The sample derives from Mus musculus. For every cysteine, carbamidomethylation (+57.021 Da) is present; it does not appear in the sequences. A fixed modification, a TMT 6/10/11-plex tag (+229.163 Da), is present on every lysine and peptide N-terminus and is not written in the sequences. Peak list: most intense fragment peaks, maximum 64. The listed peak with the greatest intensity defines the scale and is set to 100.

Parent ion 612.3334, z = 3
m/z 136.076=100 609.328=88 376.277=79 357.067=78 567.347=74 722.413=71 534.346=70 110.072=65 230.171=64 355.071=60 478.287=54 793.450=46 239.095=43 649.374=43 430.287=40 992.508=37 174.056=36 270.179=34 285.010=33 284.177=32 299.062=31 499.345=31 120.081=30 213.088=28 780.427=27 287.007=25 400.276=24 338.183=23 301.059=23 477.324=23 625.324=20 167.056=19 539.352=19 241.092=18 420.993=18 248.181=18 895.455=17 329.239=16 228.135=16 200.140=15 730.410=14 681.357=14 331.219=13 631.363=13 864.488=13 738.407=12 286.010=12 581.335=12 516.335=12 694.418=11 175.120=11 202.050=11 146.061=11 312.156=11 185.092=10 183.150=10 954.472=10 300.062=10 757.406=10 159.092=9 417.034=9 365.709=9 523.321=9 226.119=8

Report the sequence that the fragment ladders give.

The precursor is at m/z 612.3334, its charge is 3+, and its neutral mass is 1833.978 Da.

Reading the y ions from the C-terminus, with water plus a proton (19.018) as the start:
y1 175.120: +156.102 = R
y2 338.183: +163.063 = Y
y? 681.357: +343.174 = residues left unassigned
y? 780.427: +99.070 = V
y? 895.455: +115.028 = a mass that would fit D
y? 992.508: +97.053 = P
Gap from the last y ion to MH+: 842.48 = residues left unassigned

In the b series, reading runs from the N-terminus and begins at a proton (1.007):
b1 329.239: +328.232 = V with the terminal +229.16
b2 430.287: +101.048 = T
b3 567.347: +137.060 = H
b4 730.410: +163.063 = Y

Across the two ladders, b 730.410 to the complement of y 992.508: 113.07 = L/I

That gives VTHYLP{115.028}V{343.174}YR; these steps do not settle the rest. Any L could be I.

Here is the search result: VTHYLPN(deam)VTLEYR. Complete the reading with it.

115.028 Da is N(deam), whose residues add up to 115.027.
343.174 Da is TLE, whose residues add up to 343.174.
Whole peptide: calculated 1833.983 Da, measured 1833.978.

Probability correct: 0.99
Peaks accounted for: immonium H 110.072, immonium Y 136.076, y1 175.120, tag ion 230.171, b3^2+ 284.177, int. PN(deam)V 312.156, b1 329.239, y2 338.183, b4^2+ 365.709, b2 430.287, a3 539.352, b3 567.347, y5 681.357, b4 730.410, y6 780.427, y7 895.455, y8 992.508